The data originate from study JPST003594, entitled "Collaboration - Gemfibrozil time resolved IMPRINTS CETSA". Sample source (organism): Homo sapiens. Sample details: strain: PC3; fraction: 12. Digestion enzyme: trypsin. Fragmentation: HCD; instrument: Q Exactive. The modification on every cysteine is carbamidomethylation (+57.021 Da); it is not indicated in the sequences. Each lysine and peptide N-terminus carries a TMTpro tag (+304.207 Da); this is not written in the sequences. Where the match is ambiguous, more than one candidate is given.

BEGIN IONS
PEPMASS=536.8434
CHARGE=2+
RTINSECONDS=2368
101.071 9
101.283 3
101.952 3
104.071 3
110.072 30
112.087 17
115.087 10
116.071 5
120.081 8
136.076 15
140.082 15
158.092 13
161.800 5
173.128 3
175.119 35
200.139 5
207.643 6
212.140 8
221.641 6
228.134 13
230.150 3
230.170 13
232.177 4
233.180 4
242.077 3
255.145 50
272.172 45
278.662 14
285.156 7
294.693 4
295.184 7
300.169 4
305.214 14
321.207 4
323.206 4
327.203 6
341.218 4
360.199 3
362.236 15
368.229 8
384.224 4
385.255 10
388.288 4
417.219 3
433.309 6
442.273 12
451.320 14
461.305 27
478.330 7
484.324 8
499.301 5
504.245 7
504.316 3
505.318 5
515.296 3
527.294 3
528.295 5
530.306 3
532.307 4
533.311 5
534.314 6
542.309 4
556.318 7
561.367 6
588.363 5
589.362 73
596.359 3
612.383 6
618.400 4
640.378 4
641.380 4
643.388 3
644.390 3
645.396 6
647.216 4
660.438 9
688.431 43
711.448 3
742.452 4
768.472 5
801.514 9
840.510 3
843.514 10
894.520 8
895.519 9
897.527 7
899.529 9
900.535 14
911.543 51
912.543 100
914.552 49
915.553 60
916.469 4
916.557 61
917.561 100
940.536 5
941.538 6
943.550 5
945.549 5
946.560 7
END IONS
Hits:
1) GVQVLPR, 99%
Mods: only the fixed ones
Elemental formula: C42[13C]7H86N12[15N]2O12
Error: -0.3 ppm
Explained intensity: 32%
Species: Homo sapiens
Order not fixed by the main ion series: none
Peak assignments: b3 589.362 | y2-17 255.145 | y2 272.172 | b4 688.431 | y1 175.119 | b2 461.305 | R-17 immonium 112.087 | b1 362.236 | intact tag 305.214 | y1-17 158.092 | y3 385.255 | b5 801.514 | Q immonium 101.071 | a4 660.438 | y4 484.324 | y3-17 368.229 | a3 561.367 | y5 612.383 | a2 433.309 | int(VQV) 327.203 | int(QVL) 341.218 | y6 711.448